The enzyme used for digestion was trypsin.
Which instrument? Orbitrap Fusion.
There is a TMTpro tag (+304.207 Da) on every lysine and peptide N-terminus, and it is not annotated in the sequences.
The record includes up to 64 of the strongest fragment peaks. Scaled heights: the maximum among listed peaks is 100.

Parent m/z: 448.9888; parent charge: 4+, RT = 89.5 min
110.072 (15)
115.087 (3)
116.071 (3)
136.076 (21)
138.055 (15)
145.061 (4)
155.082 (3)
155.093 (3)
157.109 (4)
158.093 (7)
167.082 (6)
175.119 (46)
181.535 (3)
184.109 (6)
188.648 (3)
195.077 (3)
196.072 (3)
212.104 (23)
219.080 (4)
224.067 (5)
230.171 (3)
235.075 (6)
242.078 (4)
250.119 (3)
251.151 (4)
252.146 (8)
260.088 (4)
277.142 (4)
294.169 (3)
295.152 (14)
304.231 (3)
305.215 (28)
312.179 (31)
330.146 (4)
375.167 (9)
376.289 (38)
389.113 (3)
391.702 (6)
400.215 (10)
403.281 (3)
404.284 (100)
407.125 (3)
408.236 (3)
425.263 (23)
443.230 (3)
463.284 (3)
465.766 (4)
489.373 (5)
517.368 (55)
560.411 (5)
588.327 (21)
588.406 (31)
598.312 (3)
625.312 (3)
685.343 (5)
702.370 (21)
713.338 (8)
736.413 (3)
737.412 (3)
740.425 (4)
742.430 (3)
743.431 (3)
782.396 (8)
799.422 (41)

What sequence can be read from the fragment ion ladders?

The precursor appears at m/z 448.9888 with charge 4+; its neutral mass is 1791.926 Da.

y ladder as read from the C-terminus, with water plus a proton (19.018) as the base:
y1 175.119: +156.101 = R
y2 312.179: +137.060 = H
y3 425.263: +113.084 = L/I
y4 588.327: +163.064 = Y
y5 702.370: +114.043 = N
y6 799.422: +97.052 = P
MH+ exceeds the last y ion by 993.51, corresponding to a stretch of undetermined residues

b series | from N-terminus | start H+ (1.007):
b1 404.284: +403.277 = V with the terminal +304.21
b2 517.368: +113.084 = L/I
b3 588.406: +71.038 = A

The complement of y 799.422 lies 406.11 from b 588.406: a stretch of undetermined residues

These steps get as far as VLA[gap 406.11]PNYLHR, leaving the gaps open. Mass does not tell L from I, so L stands for either.

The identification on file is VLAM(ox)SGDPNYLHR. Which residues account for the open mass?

The gap of 406.11 is M(ox)SGD, calculated 406.116.
The peptide's calculated mass is 1791.926 Da.

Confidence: 0.99
Ions assigned:
mz,ion
110.072,H immonium
136.076,Y immonium
145.061,SG internal
157.109,y1-H2O
158.093,y1-NH3
175.119,y1
184.109,PN-CO internal
212.104,PN internal
219.080,AM(ox) internal
235.075,M(ox)S internal
242.078,SGD-H2O internal
251.151,LH internal
260.088,SGD internal
294.169,y2-H2O
295.152,y2-NH3
305.215,tag ion
312.179,y2
375.167,PNY internal
376.289,a1
391.702,y6-NH3²⁺
400.215,y6²⁺
404.284,b1
407.125,M(ox)SGD internal
408.236,y3-NH3
425.263,y3
489.373,a2
517.368,b2
560.411,a3
588.327,y4
588.406,b3
625.312,PNYLH internal
685.343,y5-NH3
702.370,y5
782.396,y6-NH3
799.422,y6